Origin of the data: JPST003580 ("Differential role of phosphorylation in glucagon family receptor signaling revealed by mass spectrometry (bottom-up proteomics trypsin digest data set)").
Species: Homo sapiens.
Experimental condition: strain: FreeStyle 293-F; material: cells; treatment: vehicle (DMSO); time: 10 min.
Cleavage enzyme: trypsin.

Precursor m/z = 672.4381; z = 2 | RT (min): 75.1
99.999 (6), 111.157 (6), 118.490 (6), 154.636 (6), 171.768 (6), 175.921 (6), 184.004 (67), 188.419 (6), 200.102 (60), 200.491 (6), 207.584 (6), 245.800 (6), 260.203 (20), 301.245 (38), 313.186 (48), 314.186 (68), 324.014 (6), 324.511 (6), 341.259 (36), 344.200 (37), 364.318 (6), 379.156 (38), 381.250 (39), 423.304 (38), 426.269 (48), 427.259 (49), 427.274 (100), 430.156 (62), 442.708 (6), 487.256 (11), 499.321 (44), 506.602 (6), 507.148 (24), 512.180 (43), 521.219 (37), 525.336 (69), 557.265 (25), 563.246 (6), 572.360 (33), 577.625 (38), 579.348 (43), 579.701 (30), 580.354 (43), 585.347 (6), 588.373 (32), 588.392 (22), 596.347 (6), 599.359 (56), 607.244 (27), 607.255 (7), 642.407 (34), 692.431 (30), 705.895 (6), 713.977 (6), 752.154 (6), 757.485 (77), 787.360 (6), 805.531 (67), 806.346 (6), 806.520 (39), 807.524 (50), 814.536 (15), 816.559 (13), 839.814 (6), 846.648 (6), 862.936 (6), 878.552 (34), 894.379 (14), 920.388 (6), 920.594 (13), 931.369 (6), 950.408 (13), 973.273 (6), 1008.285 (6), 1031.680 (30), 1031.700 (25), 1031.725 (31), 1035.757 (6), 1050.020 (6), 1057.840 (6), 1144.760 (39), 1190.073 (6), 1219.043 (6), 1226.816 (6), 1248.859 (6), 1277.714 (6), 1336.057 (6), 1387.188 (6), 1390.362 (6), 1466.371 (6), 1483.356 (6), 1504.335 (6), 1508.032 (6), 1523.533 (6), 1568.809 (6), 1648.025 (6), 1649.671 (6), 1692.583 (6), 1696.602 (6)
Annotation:
| m/z | ion |
|---|---|
| 579.348 | y5 |
| 692.431 | y6 +L |
| 1031.680 | y9 +LLL |
| 1144.760 | y10 +L |
| 200.102 | b2 +[Carbamidomethyl]-AA |
| 313.186 | b3 +L |
| 426.269 | b4 +L |
Call: [Carbamidomethyl]-AALLLLLTFLAK
Assignment confidence: 0.65
Close rivals: none close
Precursor neutral mass: 1342.862 Da